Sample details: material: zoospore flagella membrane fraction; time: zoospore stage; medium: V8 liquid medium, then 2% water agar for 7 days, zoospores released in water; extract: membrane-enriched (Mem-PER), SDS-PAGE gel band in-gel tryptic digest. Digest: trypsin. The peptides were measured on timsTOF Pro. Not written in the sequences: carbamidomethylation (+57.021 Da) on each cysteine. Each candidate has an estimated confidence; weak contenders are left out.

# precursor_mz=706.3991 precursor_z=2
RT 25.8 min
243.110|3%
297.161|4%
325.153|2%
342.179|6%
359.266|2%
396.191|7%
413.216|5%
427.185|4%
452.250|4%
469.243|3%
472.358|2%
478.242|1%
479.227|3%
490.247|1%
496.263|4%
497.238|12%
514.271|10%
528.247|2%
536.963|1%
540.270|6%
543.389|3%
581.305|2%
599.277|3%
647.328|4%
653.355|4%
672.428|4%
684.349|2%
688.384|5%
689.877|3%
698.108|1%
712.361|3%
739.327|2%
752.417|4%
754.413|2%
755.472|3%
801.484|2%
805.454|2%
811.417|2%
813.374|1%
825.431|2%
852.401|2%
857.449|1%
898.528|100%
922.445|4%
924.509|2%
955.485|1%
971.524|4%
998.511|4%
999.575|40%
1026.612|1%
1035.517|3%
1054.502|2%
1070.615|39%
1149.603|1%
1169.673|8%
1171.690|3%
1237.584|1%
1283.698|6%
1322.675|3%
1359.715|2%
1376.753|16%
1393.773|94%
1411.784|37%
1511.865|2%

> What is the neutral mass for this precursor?
First m/z − 1.00728, then × 2: 1410.784 Da.

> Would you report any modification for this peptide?
No reportable modification.

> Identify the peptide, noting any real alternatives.
QNVATPEEAILVK [99%]

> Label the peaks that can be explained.
mz,ion
359.266,y3
472.358,y4
543.389,y5
672.428,y6
801.484,y7
898.528,y8
999.575,y9
1070.615,y10
1169.673,y11
243.110,b2
342.179,b3
413.216,b4
514.271,b5
325.153,b3-NH3
396.191,b4-NH3
497.238,b5-NH3
1035.517,b10-H2O
1411.784,prec
427.185,int. PEEA
540.270,int. PEEAI
653.355,int. PEEAIL

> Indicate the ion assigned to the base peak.
The m/z 898.528 peak is y8, meaning the last 8 residues (PEEAILVK), charge 1+.